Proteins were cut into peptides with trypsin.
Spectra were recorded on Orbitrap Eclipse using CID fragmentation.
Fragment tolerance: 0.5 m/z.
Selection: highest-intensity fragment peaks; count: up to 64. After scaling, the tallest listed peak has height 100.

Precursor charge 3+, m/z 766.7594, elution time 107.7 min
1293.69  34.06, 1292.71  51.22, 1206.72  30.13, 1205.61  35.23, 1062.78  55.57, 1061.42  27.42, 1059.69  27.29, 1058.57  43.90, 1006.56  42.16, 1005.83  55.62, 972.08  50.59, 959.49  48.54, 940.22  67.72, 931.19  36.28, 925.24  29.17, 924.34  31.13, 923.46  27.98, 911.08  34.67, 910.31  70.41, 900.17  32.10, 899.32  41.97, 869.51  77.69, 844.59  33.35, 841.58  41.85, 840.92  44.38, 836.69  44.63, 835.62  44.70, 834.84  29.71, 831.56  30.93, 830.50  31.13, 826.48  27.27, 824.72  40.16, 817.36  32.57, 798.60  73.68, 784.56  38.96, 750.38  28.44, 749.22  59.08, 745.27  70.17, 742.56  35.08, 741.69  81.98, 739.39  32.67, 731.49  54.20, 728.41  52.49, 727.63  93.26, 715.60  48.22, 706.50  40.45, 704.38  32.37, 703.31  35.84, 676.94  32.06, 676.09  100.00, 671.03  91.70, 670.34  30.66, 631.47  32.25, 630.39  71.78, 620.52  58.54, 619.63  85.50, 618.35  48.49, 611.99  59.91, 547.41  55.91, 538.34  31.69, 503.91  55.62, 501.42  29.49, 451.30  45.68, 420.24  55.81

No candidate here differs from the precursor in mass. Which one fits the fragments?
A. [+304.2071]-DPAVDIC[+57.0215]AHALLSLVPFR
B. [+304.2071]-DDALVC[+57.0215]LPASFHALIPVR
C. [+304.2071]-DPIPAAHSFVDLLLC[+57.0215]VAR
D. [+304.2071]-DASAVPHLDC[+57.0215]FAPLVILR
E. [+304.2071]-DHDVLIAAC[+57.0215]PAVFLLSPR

C ([+304.2071]-DPIPAAHSFVDLLLC[+57.0215]VAR). Matches (b and y ions) = 8 for A, 3 for B, 23 for C, 6 for D and 5 for E.

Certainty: very high
Matched peaks: 420.24 [b1], 501.42 [y13+++], 503.91 [b7++], 547.41 [b8++], 618.35 [y5], 630.39 [b3], 631.47 [b3 13C], 670.34 [b10++], 715.60 [y12++], 731.49 [y6], 784.56 [b12++], 834.84 [y15++], 840.92 [b13++], 844.59 [y7], 869.51 [b6], 940.22 [y17++], 959.49 [y8], 1006.56 [b7], 1058.57 [y9], 1059.69 [y9 13C], 1062.78 [b17++], 1205.61 [y10], 1206.72 [y10 13C], 1292.71 [y11], 1293.69 [y11 13C]